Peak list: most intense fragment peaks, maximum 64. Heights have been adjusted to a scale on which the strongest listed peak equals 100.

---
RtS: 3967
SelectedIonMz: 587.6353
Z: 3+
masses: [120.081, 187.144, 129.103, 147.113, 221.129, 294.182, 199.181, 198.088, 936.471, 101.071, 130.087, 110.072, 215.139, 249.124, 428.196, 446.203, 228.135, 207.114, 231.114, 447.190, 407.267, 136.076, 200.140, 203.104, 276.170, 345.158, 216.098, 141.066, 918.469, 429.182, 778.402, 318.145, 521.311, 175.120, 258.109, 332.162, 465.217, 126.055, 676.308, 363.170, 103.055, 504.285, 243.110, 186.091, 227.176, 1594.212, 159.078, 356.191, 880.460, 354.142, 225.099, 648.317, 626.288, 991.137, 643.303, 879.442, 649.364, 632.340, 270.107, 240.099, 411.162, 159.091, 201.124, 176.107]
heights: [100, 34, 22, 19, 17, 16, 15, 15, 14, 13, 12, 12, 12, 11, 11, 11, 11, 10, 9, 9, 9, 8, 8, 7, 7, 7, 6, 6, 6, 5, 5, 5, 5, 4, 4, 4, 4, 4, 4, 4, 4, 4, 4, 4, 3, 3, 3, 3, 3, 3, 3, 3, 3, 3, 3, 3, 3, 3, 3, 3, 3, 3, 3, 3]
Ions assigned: 101.071 is a1, 120.081 is F immonium, 129.103 is y1-H2O, 130.087 is y1-NH3, 141.066 is GT-H2O internal, 147.113 is y1, 159.078 is GT internal, 187.144 is TI-CO internal, 198.088 is b2-H2O, 200.140 is NL-CO internal, 215.139 is TI internal, 216.098 is b2, 221.129 is FT-CO internal, 228.135 is NL internal, 231.114 is FT-H2O internal, 240.099 is EQ-H2O internal, 243.110 is QN internal, 249.124 is FT internal, 258.109 is EQ internal, 276.170 is y2-H2O, 294.182 is y2, 345.158 is b3-H2O, 356.191 is QNL internal, 363.170 is b3, 407.267 is y3, 446.203 is b4-H2O, 447.190 is b4-NH3, 504.285 is y4-NH3, 521.311 is y4, 632.340 is y5-NH3, 649.364 is y5, 778.402 is y6, 879.442 is y7, 918.469 is y8-H2O, 936.471 is y8
Proposed peptide: QSFTFTIGTEQNLFK
Match confidence: 0.99
PTMs: none
Calculated monoisotopic mass: 1759.8781 Da
Explained intensity: 74%
Residues the ladder does not order: Q1-S2, T4-I7

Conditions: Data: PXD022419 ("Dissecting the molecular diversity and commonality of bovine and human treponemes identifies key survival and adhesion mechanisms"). The enzyme used for digestion was trypsin. Analysis was carried out on Q Exactive.